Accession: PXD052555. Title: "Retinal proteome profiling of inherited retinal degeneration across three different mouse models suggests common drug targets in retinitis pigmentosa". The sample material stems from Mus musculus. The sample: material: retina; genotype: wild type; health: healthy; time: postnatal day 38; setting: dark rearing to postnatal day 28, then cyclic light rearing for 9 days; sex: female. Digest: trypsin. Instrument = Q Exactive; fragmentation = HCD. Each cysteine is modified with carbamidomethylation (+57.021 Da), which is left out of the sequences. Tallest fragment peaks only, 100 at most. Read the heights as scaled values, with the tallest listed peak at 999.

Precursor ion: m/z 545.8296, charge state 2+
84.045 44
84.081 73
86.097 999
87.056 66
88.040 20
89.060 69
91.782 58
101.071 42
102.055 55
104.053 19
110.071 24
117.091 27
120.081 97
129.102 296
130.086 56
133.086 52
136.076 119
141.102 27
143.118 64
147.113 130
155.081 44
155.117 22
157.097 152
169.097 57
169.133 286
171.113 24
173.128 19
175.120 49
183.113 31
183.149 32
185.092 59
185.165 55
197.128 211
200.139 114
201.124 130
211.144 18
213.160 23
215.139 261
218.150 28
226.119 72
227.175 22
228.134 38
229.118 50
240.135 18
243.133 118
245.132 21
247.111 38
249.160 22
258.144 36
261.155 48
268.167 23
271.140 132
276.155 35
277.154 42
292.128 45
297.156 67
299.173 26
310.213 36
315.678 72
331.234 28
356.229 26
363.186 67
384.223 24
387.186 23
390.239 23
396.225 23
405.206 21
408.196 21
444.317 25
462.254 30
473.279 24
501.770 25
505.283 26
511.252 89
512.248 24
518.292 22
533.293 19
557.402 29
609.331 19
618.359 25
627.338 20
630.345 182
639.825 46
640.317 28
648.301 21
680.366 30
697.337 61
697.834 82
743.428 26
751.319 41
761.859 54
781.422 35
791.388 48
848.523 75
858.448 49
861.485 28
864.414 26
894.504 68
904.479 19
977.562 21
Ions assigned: y1 +K at 147.11; y2 +A at 218.15; y3 +L at 331.23; y4 +L at 444.32; y5 +L at 557.40; y7 +YQ at 848.52; y8 +E at 977.56; b2 +LE at 243.13; y1-H2O at 129.10; y1-NH3 at 130.09; y2-H2O at 200.14; y2-NH3 at 201.12; a2 at 215.14; imm. E-H2O at 84.05; imm. K-NH3 at 84.08; imm. L/I at 86.10; imm. Q at 101.07; imm. E at 102.06; imm. Y at 136.08
Best match: LEYQLLLAK, 99%
Modified residues: none
Precursor error: +1.1 ppm
Matched intensity: 41%
From protein: BBSome complex member BBS7 (Bbs7, Q8K2G4)
Neutral mass: 1089.645 Da
Order not shown by the fragments: Y3-Q4
Further peaks fit a co-eluting peptide: GVNLPGAAVDLPAVSEK/3 at m/z 546.30, with b2 at 157.10; b3 at 271.14; y2 at 276.16; y3 at 363.19; b4 at 384.22; y4 at 462.25; y5 at 533.29; b7 at 609.33; y6 at 630.35; y7 at 743.43